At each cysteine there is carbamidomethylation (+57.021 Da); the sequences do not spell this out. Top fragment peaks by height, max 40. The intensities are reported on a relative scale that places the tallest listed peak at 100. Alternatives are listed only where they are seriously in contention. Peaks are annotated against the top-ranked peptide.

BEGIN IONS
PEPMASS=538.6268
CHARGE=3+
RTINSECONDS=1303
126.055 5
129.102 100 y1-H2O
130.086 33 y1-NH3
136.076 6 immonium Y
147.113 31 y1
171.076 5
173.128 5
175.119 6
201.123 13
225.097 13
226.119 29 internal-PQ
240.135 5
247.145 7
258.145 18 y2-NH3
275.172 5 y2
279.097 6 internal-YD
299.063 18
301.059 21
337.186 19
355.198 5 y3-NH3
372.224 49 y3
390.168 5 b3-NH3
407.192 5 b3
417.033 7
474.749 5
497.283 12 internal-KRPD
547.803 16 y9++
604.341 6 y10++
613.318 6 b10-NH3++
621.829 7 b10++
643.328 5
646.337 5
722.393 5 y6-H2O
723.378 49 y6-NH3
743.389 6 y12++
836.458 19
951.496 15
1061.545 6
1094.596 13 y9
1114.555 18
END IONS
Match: KYDLPEKRPDPQK
Conf.: 99%
Modifications: none; Chemical formula: C72H116N20O22; Monoisotopic mass: 1612.8573 Da; Error: +0.8 ppm; Backbone bonds with an ion: 6 of 12; Protein match: EF-hand domain-containing protein (DPMN_051188, A0A9D4CHF6); Protein positions: 31-43; Species: Dreissena polymorpha; Order not fixed by the main ion series: Y2-D3, P5-D10

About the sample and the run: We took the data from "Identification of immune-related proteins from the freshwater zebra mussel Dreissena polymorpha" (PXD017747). The sample under study is from Dreissena polymorpha. The peptides come from proteins digested with trypsin. Instrument = Q Exactive HF.